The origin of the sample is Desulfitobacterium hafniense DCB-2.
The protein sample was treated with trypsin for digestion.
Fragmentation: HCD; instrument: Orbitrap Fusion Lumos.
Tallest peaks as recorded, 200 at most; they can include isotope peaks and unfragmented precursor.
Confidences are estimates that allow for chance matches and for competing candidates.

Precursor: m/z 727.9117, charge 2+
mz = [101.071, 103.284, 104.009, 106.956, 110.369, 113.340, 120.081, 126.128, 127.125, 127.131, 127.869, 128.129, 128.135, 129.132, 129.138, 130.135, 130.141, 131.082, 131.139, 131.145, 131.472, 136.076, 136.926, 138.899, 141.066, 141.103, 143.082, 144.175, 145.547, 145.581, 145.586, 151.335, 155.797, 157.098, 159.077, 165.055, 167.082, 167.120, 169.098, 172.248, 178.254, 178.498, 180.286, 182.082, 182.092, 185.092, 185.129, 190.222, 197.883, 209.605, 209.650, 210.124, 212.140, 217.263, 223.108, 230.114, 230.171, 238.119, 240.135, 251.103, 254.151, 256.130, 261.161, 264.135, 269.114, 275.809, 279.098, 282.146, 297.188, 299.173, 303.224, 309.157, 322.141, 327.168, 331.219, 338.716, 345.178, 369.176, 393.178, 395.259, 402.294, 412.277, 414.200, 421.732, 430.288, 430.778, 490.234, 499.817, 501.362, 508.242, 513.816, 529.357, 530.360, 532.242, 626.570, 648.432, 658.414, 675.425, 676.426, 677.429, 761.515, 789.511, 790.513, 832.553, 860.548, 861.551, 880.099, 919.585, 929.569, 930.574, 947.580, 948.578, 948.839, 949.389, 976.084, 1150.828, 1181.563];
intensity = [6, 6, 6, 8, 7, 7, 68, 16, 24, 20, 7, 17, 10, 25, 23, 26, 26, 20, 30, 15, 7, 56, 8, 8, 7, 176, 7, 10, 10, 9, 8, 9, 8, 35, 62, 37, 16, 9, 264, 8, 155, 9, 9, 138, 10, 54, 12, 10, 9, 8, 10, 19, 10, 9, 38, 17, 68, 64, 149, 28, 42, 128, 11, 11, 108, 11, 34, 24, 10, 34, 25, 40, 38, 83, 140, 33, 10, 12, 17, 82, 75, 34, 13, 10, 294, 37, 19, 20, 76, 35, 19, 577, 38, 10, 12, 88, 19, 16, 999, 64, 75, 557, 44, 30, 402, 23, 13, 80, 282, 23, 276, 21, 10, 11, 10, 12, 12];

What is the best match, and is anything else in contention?
[TMT6plex]-TVVFLASPAASY (prob. 99%)

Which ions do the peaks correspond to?
ion	m/z
F immonium	120.08
reporter ion	126.13
reporter ion	127.13
reporter ion	127.13
reporter ion	128.13
reporter ion	128.14
reporter ion	129.13
reporter ion	129.14
reporter ion	130.14
reporter ion	130.14
int(AS-28)	131.08
reporter ion	131.14
reporter ion	131.15
Y immonium	136.08
int(AS-18)	141.07
int(PA-28)	141.10
int(AA)	143.08
int(SP-28)	157.10
int(AS)	159.08
int(SP-18)	167.08
int(PA)	169.10
y1	182.08
int(SP)	185.09
int(LA)	185.13
int(AAS)	230.11
tag ion	230.17
int(ASP-18)	238.12
int(PAA)	240.14
y2-18	251.10
int(ASP)	256.13
int(FL)	261.16
y2	269.11
a1	303.22
y3-18	322.14
int(ASPA)	327.17
b1	331.22
y4-18	393.18
a2	402.29
b2-18	412.28
b2	430.29
y5-18	490.23
a3	501.36
y5	508.24
b3	529.36
b3 M+1	530.36
a4	648.43
b4-18	658.41
b4	676.43
b4 M+1	677.43
a5	761.52
b5	789.51
b5 M+1	790.51
a6	832.55
b6	860.55
b6 M+1	861.55
a7	919.59
b7-18	929.57
b7-18 M+1	930.57
b7	947.58
b7 M+1	948.58

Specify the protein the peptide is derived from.
3-oxoacyl-[acyl-carrier-protein] reductase (Dhaf_3817, B8FRS3), residues 222 to 233.

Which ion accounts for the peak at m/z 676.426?
That's b4 at m/z 676.426, in other words the first 4 residues (TVVF), charge 1+.

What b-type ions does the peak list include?
b1, b2, b3, b4, b5, b6 and b7.